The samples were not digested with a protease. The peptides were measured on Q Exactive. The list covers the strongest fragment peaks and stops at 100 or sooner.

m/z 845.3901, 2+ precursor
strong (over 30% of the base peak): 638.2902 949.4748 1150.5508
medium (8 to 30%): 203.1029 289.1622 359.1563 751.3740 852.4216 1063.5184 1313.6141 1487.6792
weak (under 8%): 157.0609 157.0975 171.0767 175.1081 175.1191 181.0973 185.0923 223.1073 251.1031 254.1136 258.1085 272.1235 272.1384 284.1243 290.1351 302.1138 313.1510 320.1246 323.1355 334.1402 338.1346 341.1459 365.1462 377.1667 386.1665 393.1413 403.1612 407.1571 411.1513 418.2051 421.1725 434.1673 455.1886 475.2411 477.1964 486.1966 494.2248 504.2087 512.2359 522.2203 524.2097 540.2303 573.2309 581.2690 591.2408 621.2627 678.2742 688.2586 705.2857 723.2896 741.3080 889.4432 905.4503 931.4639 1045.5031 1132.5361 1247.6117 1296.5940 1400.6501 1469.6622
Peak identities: {"175.12": "y1", "289.16": "y2", "418.21": "y3", "581.27": "y4", "638.29": "y5", "751.37": "y6", "852.42": "y7", "949.47": "y8", "475.24": "y8^2", "1063.52": "y9", "1150.55": "y10", "1313.61": "y11", "1400.65": "y12", "1487.68": "y13", "203.10": "b2", "290.14": "b3", "377.17": "b4", "540.23": "b5", "741.31": "b7", "272.14": "y2-NH3", "621.26": "y5-NH3", "931.46": "y8-H2O", "1045.50": "y9-H2O", "1132.54": "y10-H2O", "1296.59": "y11-NH3", "1469.66": "y13-H2O", "185.09": "b2-H2O", "272.12": "b3-H2O", "359.16": "b4-H2O", "522.22": "b5-H2O", "723.29": "b7-H2O", "175.11": "a2", "512.24": "a5", "223.11": "int. SY-CO", "251.10": "int. SY", "313.15": "int. NPT", "320.12": "int. SSY-H2O", "338.13": "int. SSY", "365.15": "int. YSN", "407.16": "int. YEN"}
Match: TTSSYSNPTIGYENR
Probability: 0.99
Next best: none
Chemical formula: C71H108N20O28 | Calculated mass: 1688.7642 Da | Precursor mass error: +0.9 ppm | Cleavages seen: 13 of 14 | Protein match: Galectin-3-binding protein (Lgals3bp, Q07797) | Position in protein: 499-513 | Organism: Mus musculus | Residues the ladder does not order: none